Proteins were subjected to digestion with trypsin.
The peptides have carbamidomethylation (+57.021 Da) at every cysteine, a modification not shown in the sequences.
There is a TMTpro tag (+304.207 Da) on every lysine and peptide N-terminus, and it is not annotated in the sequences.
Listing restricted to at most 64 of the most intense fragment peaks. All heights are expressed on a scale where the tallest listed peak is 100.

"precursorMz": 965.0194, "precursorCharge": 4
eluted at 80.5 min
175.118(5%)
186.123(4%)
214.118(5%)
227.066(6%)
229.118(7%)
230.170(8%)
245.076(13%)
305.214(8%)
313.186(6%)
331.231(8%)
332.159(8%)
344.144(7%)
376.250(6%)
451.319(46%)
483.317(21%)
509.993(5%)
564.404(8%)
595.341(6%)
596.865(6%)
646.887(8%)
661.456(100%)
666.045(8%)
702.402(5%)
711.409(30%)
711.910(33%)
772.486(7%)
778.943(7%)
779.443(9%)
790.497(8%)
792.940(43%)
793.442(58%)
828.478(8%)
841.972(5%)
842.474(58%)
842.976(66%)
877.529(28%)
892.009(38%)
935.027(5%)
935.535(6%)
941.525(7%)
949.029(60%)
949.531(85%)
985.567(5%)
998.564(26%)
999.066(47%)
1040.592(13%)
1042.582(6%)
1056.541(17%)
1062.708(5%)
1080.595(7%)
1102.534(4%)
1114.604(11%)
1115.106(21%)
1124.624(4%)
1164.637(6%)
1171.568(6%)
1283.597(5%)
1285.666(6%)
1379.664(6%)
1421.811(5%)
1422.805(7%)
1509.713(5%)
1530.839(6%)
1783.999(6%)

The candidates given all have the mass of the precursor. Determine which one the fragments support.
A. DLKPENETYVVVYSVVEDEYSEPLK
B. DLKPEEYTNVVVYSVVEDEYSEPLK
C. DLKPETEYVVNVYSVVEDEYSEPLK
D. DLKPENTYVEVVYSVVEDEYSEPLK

Best fit: C
Matched b and y ions by option: 10 for A, 11 for B, 16 for C and 10 for D.

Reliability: very high
Assignments:
186.123,internal-VN-CO
214.118,internal-VN
227.066,internal-ED-H2O
229.118,internal-VE
245.076,internal-ED
305.214,cleaved tag
313.186,internal-VVN
331.231,y3++
344.144,internal-VED
451.319,y1
483.317,b3++
564.404,y2
646.887,b6++
661.456,y3
702.402,b7-H2O++
711.409,b7++
711.910,b7++ isotope
772.486,y4-H2O
790.497,y4
792.940,b8++
793.442,b8++ isotope
842.474,b9++
842.976,b9++ isotope
877.529,y5
892.009,b10++
949.029,b11++
949.531,b11++ isotope
998.564,b12++
999.066,b12++ isotope
1040.592,y6
1114.604,b14-H2O++
1115.106,b14-NH3++
1164.637,b15-NH3++
1421.811,b7
1422.805,b7 isotope